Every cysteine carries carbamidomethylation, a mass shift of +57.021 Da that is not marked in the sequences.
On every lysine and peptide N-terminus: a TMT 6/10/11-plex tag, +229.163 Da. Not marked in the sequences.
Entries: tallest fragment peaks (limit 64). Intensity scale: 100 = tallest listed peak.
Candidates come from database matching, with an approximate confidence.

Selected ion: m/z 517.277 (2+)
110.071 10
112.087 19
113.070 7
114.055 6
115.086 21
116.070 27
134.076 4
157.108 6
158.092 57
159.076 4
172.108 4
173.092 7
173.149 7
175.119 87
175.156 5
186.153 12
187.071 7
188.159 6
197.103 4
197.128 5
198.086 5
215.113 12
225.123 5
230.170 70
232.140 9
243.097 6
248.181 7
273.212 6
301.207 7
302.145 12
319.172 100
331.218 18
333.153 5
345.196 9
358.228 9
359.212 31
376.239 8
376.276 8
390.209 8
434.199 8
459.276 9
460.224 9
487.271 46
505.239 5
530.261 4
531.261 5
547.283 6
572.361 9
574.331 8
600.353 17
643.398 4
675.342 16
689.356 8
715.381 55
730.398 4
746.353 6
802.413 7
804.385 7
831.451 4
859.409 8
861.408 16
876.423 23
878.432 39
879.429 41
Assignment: EQLDSGR
Posterior probability: 99%
PTMs: only the fixed ones
Formula: C39[13C]4H73N12[15N]O16
Share of listed intensity explained: 60%
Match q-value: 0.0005
Protein match: Peptidyl-prolyl cis-trans isomerase-like 4 (PPIL4, Q8WUA2)
Neutral mass: 1032.539 Da
Fragment ions:
ion	m/z
y1	175.119
y2	232.140
y3	319.172
y4	434.199
y5	547.283
y6	675.342
b1	359.212
b2	487.271
b3	600.353
b4	715.381
b5	802.413
y1-H2O	157.108
y1-NH3	158.092
y2-NH3	215.113
y3-NH3	302.145
y5-NH3	530.261
a1	331.218
a2	459.276
a3	572.361
immonium R-NH3	112.087
tag ion	230.170

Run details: Origin (species): Homo sapiens. Recorded for this sample: strain: KKU-055; material: biliary tract cancer cells; extract: whole proteome. Cleaved with trypsin. For these measurements the instrument was Q Exactive.